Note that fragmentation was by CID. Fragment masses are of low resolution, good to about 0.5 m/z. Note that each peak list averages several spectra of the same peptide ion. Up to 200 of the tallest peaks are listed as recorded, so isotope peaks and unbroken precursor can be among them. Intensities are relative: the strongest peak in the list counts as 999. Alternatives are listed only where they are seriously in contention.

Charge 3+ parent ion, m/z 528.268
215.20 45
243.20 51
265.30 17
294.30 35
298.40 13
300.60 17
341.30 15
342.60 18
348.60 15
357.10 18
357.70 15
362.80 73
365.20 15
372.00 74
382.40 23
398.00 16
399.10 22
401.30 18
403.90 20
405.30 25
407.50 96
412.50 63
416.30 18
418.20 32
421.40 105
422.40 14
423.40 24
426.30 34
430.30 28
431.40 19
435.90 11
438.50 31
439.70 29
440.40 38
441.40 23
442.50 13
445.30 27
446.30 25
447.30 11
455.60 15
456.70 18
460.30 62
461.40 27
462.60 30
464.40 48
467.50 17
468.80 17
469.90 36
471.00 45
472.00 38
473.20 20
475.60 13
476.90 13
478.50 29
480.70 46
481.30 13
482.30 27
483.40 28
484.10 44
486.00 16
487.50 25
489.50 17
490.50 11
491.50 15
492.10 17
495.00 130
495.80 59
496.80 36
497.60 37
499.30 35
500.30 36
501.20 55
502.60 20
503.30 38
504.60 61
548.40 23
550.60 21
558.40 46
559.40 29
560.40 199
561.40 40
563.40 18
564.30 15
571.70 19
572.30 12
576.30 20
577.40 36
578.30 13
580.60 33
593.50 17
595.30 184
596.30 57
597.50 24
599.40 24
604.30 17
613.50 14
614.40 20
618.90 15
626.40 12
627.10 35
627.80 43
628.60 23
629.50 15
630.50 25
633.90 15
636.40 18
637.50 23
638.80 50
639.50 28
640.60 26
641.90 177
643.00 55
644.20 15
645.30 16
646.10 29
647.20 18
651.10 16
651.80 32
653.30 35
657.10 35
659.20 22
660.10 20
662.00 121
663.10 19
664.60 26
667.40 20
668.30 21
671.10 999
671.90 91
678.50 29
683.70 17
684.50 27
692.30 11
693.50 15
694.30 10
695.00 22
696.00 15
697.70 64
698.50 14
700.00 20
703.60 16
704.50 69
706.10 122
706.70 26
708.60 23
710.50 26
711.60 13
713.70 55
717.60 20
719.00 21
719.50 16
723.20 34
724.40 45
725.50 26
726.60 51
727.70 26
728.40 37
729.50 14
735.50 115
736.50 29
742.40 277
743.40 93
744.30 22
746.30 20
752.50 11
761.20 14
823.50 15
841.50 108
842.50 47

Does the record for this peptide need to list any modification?
Yes, the peptide has oxidation on M13.

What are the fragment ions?
mz,ion
595.30,y5
671.10,y12^2
735.50,y13^2 +E
243.20,b2 +LE
495.00,b9^2
662.00,y12-18^2
421.40,y7^2 or b8^2
742.40,y6 or b7
841.50,b8 or y7

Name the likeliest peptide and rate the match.
LESQRGAVFATEM[Oxidation]K (confident, 99%)

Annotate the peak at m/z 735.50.
The ion y13^2 gives the peak at m/z 735.50; it corresponds to the last 13 residues (ESQRGAVFATEMK), charge 2+.

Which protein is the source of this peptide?
Eukaryotic translation initiation factor 3 subunit D (moe1, O94236), residues 439 to 452.

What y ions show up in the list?
y5, y12 and y13.

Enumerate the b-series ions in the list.
b2 and b9.